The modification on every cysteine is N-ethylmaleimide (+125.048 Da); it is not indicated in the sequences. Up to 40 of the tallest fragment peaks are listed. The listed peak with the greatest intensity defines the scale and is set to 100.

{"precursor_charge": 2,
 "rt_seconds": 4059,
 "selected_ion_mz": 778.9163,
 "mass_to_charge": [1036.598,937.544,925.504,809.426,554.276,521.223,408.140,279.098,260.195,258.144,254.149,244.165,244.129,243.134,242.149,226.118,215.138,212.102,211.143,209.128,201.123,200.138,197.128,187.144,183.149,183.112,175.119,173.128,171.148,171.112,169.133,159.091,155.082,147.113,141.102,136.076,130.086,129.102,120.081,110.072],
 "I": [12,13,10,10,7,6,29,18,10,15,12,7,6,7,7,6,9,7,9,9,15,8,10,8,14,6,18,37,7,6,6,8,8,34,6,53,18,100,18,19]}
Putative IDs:
1. YDEIVKEVSAYIK (prob. 0.99)
Modifications: none; Precursor error: +3.0 ppm; Backbone bonds with an ion: 7 of 12; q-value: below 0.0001; Observed mass: 1555.818 Da
Interpreted peaks:
y1	147.113
y2	260.195
y7	809.426
y8	937.544
y9	1036.598
b2	279.098
b3	408.140
b4	521.223
y1-H2O	129.102
y1-NH3	130.086
int. VSA	258.144
imm Y	136.076

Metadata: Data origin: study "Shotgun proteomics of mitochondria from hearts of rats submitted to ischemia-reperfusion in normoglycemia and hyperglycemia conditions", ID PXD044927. The sample derives from Rattus norvegicus. Sample details: material: cardiac mitochondria; treatment: ex vivo ischemia-reperfusion; medium: hyperglycemic Krebs-Henseleit buffer. Protein cleavage by trypsin. Spectrometer: Q Exactive HF.